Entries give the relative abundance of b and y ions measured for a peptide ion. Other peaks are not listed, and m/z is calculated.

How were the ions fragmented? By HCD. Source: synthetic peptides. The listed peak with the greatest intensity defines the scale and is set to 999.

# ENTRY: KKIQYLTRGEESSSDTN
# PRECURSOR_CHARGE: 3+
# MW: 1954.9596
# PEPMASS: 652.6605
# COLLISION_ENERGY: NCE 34
	[912.460, 131] = b16^2+
	[861.936, 486] = b15^2+
	[804.423, 105] = b14^2+
	[774.487, 26] = b6
	[760.907, 118] = b13^2+
	[717.391, 131] = b12^2+
	[673.875, 131] = b11^2+
	[661.403, 26] = b5
	[609.354, 66] = b10^2+
	[516.322, 13] = b8^2+
	[498.340, 39] = b4
	[370.281, 105] = b3
	[257.197, 118] = b2
	[234.108, 289] = y2
	[133.061, 999] = y1
	[129.102, 828] = b2^2+

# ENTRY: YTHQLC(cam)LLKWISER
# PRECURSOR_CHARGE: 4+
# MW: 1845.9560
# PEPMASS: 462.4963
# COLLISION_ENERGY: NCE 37
	[1204.651, 30] = y9
	[1044.620, 40] = y8
	[1029.519, 30] = b8
	[931.536, 140] = y7
	[916.435, 40] = b7
	[818.452, 380] = y6
	[803.350, 40] = b6
	[723.400, 20] = y11^2+
	[690.357, 999] = y5
	[659.371, 30] = y10^2+
	[643.320, 100] = b5
	[602.829, 60] = y9^2+
	[530.236, 170] = b4
	[528.289, 10] = y12^3+
	[522.814, 20] = y8^2+
	[515.263, 30] = b8^2+
	[504.278, 609] = y4
	[486.264, 20] = b11^3+
	[466.272, 20] = y7^2+
	[409.730, 90] = y6^2+
	[402.177, 190] = b3
	[391.194, 669] = y3
	[322.164, 10] = b5^2+
	[304.162, 100] = y2
	[265.622, 20] = b4^2+
	[175.119, 400] = y1

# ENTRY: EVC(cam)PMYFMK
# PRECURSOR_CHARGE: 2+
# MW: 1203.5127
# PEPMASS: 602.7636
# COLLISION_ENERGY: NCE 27
	[976.409, 340] = y7
	[816.378, 999] = y6
	[719.326, 60] = y5
	[588.285, 120] = y4
	[488.708, 380] = y7^2+
	[425.222, 140] = y3
	[408.693, 180] = y6^2+
	[389.149, 60] = b3
	[278.153, 50] = y2
	[229.118, 70] = b2
	[147.113, 90] = y1

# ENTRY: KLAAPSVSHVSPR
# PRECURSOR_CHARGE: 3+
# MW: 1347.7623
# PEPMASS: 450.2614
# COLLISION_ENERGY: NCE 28
	[1036.553, 20] = y10
	[965.516, 100] = y9
	[868.464, 50] = y8
	[781.432, 30] = y7
	[754.446, 50] = b8
	[682.363, 150] = y6
	[667.414, 40] = b7
	[610.841, 280] = y12^2+
	[595.331, 100] = y5
	[568.345, 30] = b6
	[554.299, 490] = y11^2+
	[539.306, 10] = b11^2+
	[518.780, 280] = y10^2+
	[495.790, 20] = b10^2+
	[483.262, 999] = y9^2+
	[458.272, 190] = y4
	[446.256, 90] = b9^2+
	[434.735, 30] = y8^2+
	[391.219, 40] = y7^2+
	[384.261, 30] = b4
	[359.204, 190] = y3
	[341.685, 100] = y6^2+
	[313.223, 20] = b3
	[298.169, 100] = y5^2+
	[272.172, 30] = y2
	[242.186, 50] = b2
	[175.119, 20] = y1

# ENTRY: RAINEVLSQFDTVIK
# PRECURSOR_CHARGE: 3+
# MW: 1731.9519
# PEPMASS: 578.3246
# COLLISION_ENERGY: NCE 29
	[1050.583, 240] = y9
	[1011.558, 60] = b9
	[937.499, 420] = y8
	[883.500, 40] = b8
	[850.467, 120] = y7
	[796.468, 300] = b7
	[753.414, 40] = y13^2+
	[737.388, 50] = b13^2+
	[722.408, 380] = y6
	[687.854, 30] = b12^2+
	[683.383, 849] = b6
	[584.315, 999] = b5
	[579.817, 40] = b10^2+
	[575.340, 150] = y5
	[525.795, 80] = y9^2+
	[460.313, 80] = y4
	[455.272, 120] = b4
	[442.253, 50] = b8^2+
	[398.737, 70] = b7^2+
	[359.265, 50] = y3
	[342.195, 140] = b6^2+
	[341.230, 20] = b3
	[292.661, 80] = b5^2+
	[260.197, 170] = y2
	[147.113, 180] = y1

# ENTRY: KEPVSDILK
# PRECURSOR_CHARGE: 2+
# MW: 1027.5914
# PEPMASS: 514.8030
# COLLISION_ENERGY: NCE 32
	[900.504, 130] = y8
	[882.493, 80] = b8
	[771.461, 999] = y7
	[769.409, 50] = b7
	[674.408, 50] = y6
	[656.325, 50] = b6
	[575.340, 120] = y5
	[488.308, 20] = y4
	[386.234, 220] = y7^2+
	[373.281, 70] = y3
	[260.197, 50] = y2
	[258.145, 110] = b2
	[147.113, 110] = y1

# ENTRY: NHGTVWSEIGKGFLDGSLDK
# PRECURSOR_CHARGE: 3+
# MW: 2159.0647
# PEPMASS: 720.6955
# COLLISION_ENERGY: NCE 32
	[1465.753, 60] = y14
	[1378.721, 30] = y13
	[1249.679, 80] = y12
	[1136.595, 430] = y11
	[1081.506, 110] = b10
	[1079.573, 140] = y10
	[1024.485, 140] = b9
	[1007.487, 90] = b19^2+
	[954.989, 609] = y18^2+
	[951.478, 829] = y9
	[926.478, 110] = y17^2+
	[911.401, 300] = b8
	[894.457, 180] = y8
	[875.954, 100] = y16^2+
	[826.420, 170] = y15^2+
	[821.405, 40] = b15^2+
	[782.358, 110] = b7
	[747.388, 170] = y7
	[733.380, 100] = y14^2+
	[707.349, 20] = b13^2+
	[695.326, 210] = b6
	[689.864, 60] = y13^2+
	[634.304, 250] = y6
	[633.815, 30] = b12^2+
	[625.343, 160] = y12^2+
	[568.801, 220] = y11^2+
	[540.290, 160] = y10^2+
	[519.277, 529] = y5
	[509.247, 220] = b5
	[462.256, 20] = y4
	[456.204, 30] = b8^2+
	[410.178, 110] = b4
	[391.683, 20] = b7^2+
	[375.224, 110] = y3
	[348.167, 30] = b6^2+
	[309.131, 120] = b3
	[262.140, 350] = y2
	[252.109, 999] = b2
	[147.113, 310] = y1